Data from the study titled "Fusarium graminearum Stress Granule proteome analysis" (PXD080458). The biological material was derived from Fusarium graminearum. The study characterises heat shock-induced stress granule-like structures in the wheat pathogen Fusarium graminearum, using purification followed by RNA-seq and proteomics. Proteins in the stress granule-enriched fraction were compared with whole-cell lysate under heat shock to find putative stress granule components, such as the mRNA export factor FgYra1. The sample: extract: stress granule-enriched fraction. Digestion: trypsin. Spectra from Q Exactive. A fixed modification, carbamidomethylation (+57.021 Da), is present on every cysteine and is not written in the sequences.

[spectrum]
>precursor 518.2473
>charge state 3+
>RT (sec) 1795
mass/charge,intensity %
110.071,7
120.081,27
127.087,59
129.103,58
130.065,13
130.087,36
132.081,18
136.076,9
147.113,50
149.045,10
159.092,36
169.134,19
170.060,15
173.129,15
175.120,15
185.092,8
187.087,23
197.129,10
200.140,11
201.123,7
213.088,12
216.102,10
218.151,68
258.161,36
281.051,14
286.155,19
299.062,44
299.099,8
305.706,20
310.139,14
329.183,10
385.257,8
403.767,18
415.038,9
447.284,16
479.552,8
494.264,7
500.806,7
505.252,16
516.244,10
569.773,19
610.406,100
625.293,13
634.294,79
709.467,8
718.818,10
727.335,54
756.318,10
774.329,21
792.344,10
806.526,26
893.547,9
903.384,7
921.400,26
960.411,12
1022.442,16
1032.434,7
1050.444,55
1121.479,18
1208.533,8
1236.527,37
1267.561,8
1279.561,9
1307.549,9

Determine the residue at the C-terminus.
Lysine, written K.

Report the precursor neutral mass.
The calculation (m/z − 1.00728) × 3 returns 1551.720 Da.

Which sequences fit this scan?
* VWEETREEFEAK (confidence 99%)

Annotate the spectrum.
147.113 -> y1 +K; 218.151 -> y2 +A; 494.264 -> y4 +FE; 505.252 -> y8(2+); 569.773 -> y9(2+) +E; 634.294 -> y10(2+) +E; 727.335 -> y11(2+) +W; 286.155 -> b2 +VW; 129.103 -> y1-18; 130.087 -> y1-17; 200.140 -> y2-18; 201.123 -> y2-17; 329.183 -> y3-18; 625.293 -> y10-18(2+); 718.818 -> y11-17(2+); 258.161 -> a2; 516.244 -> int EETR; 120.081 -> immonium F; 159.092 -> immonium W

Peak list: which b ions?
b2.

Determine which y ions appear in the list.
y1, y2, y4, y8, y9, y10 and y11.

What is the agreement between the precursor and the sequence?
m/z calculated: 518.2475. Resulting error: -0.3 ppm.

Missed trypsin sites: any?
The number of missed sites is 1: after R6.